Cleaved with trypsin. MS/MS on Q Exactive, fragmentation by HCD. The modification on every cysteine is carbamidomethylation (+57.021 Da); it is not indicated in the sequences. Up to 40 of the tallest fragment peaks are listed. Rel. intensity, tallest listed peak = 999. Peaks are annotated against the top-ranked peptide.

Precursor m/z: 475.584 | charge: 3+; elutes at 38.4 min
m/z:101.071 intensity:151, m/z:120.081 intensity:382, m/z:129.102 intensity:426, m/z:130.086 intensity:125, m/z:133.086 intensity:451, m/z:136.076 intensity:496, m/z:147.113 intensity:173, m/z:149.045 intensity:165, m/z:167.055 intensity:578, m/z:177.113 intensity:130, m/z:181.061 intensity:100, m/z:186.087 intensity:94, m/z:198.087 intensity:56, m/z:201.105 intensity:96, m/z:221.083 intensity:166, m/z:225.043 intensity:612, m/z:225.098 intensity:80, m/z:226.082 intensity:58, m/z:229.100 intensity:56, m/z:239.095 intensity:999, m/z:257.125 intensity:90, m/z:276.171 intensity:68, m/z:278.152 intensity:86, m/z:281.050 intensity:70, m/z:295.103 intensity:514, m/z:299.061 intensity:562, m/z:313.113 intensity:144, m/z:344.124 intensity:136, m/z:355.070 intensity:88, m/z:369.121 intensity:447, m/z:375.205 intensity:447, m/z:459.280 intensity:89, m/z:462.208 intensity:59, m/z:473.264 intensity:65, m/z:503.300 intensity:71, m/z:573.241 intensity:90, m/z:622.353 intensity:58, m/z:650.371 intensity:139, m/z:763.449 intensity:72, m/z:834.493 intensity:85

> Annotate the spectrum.
147.11 = y1 +K, 278.15 = y2 +M, 375.21 = y3 +P, 503.30 = y4 +K, 650.37 = y5 +F, 763.45 = y6 +L, 834.49 = y7 +A, 129.10 = y1-H2O, 130.09 = y1-NH3, 473.26 = y8-NH3++, 225.10 = b2-H2O, 226.08 = b2-NH3, 573.24 = b5-H2O, 101.07 = a1, 257.13 = int. GQA, 120.08 = imm(F), 136.08 = imm(Y)

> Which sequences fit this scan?
QNYGQALFKPMK
Match probability: 99%

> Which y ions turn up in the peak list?
y1, y2, y3, y4, y5, y6 and y7.

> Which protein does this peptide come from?
Extracellular serine/threonine protein kinase FAM20C (FAM20C, Q8IXL6), residues 277 to 288.